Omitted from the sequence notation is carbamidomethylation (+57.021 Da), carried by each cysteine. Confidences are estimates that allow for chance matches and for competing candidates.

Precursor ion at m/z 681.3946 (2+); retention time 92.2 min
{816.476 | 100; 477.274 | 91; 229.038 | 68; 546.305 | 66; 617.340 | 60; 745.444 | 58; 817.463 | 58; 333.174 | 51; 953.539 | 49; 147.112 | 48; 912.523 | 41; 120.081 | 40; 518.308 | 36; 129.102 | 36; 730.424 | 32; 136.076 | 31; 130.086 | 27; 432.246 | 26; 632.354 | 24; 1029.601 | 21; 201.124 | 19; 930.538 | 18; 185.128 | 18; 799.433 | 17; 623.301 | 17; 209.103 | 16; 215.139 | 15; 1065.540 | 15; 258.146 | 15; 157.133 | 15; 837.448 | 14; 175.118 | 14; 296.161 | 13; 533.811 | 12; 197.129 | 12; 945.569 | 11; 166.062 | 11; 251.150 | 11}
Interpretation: [-17.0265]-QIALHALSLVGEK - 0.99
Calculated monoisotopic mass: 1360.7715 Da; Bond coverage: 9 of 12; Protein: Protein mono-ADP-ribosyltransferase PARP4 (PARP4, Q9UKK3); Location: 897-909; Organism: Homo sapiens; Observed mass: 1360.775 Da; Order taken from the database: Q1-A3, G11-E12
Marked peaks: {"y1": 147.112, "y3": 333.174, "y4": 432.246, "y6": 632.354, "y7": 745.444, "y8": 816.476, "y9": 953.539, "y9++": 477.274, "y10++": 533.811, "b3": 296.161, "b5": 546.305, "b6": 617.340, "b7": 730.424, "b8": 817.463, "b9": 930.538, "b10": 1029.601, "y1-H2O": 129.102, "y1-NH3": 130.086, "y2-H2O": 258.146, "b8-H2O": 799.433, "b9-H2O": 912.523, "a2": 197.129, "a5": 518.308, "int IA-CO": 157.133, "int IA": 185.128, "int LS": 201.124, "int HA": 209.103, "int LH": 251.150}

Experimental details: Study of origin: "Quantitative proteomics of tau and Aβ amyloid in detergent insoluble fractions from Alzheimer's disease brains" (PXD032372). The biological material was derived from Homo sapiens. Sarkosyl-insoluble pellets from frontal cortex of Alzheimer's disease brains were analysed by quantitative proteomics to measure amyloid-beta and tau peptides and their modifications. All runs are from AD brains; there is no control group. Conditions of this sample: material: frontal cortex; clinical group: Alzheimer's disease. For digestion, trypsin was used. Acquired on Orbitrap Eclipse with HCD.